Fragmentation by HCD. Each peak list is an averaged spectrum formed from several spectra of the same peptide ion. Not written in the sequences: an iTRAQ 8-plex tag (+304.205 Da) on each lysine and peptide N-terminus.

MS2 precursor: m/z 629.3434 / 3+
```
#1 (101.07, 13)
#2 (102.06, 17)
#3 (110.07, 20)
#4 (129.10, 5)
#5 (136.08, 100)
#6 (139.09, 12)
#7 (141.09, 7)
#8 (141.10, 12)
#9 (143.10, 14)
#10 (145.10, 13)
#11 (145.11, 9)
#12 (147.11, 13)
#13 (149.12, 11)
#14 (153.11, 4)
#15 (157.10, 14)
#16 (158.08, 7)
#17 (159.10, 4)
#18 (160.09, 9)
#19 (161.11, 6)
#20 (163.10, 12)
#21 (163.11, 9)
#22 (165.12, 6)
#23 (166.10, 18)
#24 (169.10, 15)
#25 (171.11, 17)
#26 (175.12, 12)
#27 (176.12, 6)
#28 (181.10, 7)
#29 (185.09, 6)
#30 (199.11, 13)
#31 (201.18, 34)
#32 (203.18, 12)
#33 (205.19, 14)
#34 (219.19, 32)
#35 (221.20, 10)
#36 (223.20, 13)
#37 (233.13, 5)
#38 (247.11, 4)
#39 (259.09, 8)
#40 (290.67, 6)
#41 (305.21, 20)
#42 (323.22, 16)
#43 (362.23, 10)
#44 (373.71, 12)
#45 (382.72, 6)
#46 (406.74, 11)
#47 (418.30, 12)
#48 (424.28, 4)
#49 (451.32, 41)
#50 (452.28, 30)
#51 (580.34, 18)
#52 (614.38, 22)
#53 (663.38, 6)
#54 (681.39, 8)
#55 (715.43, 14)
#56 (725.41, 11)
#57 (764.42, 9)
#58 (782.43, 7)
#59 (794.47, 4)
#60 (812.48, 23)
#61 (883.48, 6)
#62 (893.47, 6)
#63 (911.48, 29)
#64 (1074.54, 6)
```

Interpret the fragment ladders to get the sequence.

Taking the precursor at m/z 629.3434 with its charge of 3+, we get a neutral mass of 1885.008 Da.

y series (read from the C-terminus; start 19.018, water plus a proton):
y1 451.32: +432.30 = K(+304.21)
y2 614.38: +163.06 = Y
y3 715.43: +101.05 = T
y4 812.48: +97.05 = P
From the last y ion to the intact peptide (MH+): 1073.54 = a gap (residues unknown)

b ladder, starting at 1.007 for a proton, read from the N-terminus:
b1 452.28: +451.27 = F with the terminal +304.21
b2 580.34: +128.06 = Q
b3 681.39: +101.05 = T
b4 782.43: +101.04 = T
b5 911.48: +129.05 = E
b6 1074.54: +163.06 = Y

With a calculated mass of 1885.008 Da, FQTTEYPTYK is the matched peptide.

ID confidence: 99%
Fragment ions: 101.07 Q immonium, 102.06 E immonium, 136.08 Y immonium, 305.21 intact tag, 406.74 y4(2+), 424.28 a1, 451.32 y1, 452.28 b1, 580.34 b2, 614.38 y2, 663.38 b3-H2O, 681.39 b3, 715.43 y3, 764.42 b4-H2O, 782.43 b4, 794.47 y4-H2O, 812.48 y4, 883.48 a5, 893.47 b5-H2O, 911.48 b5, 1074.54 b6